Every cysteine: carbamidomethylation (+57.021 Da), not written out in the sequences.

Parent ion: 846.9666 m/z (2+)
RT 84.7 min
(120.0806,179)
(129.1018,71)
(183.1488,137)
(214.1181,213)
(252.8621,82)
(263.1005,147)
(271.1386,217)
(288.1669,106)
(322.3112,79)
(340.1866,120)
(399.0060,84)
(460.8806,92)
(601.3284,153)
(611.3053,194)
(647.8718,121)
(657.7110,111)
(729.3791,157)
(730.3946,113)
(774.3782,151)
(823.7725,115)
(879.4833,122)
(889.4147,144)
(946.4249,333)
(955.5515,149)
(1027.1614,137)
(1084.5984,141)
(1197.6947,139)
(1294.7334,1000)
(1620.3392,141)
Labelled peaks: 601.3284: y5, 729.3791: y6 +Q, 955.5515: y8 +LI, 1084.5984: y9 +E, 1197.6947: y10 +I, 1294.7334: y11 +P, 647.8718: y11(2+), 214.1181: b2 +VN, 271.1386: b3 +G, 340.1866: internal-PIE
Assignment: VNGQPIELIQPESLR (0.99)
Theoretical neutral mass: 1691.9206 Da; Precursor mass error: -1.2 ppm; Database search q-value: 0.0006; Order not fixed by the main ion series: V1-N2, P11-R15

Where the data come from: Seawater sequentially filtered (10, 3, 0.2 µm); 0.2 µm filter proteins extracted, TCA precipitated, SDS-PAGE separated into 20 gel slices, in-gel trypsin digestion; label-free LC-MS/MS on Q Exactive. Sample details: organism: bacterioplankton community (unclassified bacteria); material: seawater, 0.2-3 µm filter fraction (free-living bacteria); setting: coastal North Sea, 1 m depth, spring phytoplankton bloom; time: sampling day 7; time of day: 9 pm (late); fraction: gel slice 20. Proteolysis: trypsin. Acquisition: HCD on Q Exactive.